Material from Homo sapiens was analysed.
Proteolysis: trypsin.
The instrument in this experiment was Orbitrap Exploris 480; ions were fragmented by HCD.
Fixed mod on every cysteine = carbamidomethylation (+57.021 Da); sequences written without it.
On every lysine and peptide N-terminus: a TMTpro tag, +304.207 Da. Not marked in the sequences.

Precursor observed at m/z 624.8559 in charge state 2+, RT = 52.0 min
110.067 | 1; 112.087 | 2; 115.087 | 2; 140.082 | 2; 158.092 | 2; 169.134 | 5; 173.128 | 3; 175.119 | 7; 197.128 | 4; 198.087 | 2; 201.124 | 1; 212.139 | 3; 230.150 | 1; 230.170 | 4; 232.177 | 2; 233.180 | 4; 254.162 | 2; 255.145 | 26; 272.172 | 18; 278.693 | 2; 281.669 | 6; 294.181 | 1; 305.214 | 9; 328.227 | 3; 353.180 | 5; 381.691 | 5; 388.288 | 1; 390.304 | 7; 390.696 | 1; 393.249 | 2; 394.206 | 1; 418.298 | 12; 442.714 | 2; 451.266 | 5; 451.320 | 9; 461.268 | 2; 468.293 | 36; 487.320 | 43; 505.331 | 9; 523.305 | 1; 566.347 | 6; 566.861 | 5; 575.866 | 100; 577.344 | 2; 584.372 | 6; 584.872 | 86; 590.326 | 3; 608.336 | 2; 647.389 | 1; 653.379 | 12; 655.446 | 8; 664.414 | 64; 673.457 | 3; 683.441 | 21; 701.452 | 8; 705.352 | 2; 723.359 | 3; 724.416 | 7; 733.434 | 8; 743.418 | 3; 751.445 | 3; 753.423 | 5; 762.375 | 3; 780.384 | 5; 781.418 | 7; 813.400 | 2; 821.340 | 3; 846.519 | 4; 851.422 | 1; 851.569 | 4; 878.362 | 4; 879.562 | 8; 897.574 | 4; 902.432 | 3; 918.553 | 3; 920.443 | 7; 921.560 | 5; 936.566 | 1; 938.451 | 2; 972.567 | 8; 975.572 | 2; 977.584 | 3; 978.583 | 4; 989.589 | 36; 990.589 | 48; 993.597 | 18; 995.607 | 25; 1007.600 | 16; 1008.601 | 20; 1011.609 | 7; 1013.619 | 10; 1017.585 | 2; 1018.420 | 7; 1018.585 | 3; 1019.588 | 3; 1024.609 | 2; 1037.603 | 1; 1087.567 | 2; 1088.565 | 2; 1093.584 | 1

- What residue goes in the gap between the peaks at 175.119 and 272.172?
  The gap amounts to 97.053; the matching residue is proline (P) at residue mass 97.053.

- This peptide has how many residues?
  A total of 8 residues.

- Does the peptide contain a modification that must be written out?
  Yes. Present: phosphorylation on S2.

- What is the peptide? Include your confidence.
  #1 LS[Phospho]PVPVPR	very strong

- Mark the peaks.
  175.119 is y1 | 272.172 is y2 | 468.293 is y4 | 664.414 is y6 | 418.298 is b1 | 781.418 is b4 | 158.092 is y1-NH3 | 254.162 is y2-H2O | 255.145 is y2-NH3 | 451.266 is y4-NH3 | 647.389 is y6-NH3 | 733.434 is y7-H3PO4 | 813.400 is y7-H2O | 487.320 is b2-H3PO4 | 584.372 is b3-H3PO4 | 683.441 is b4-H3PO4 | 879.562 is b6-H3PO4 | 390.304 is a1 | 753.423 is a4 | 575.866 is parent-H3PO4^2 | 169.134 is internal-PV-CO | 197.128 is internal-PV | 294.181 is internal-PVP | 393.249 is internal-PVPV | 112.087 is imm. R-NH3 | 305.214 is cleaved tag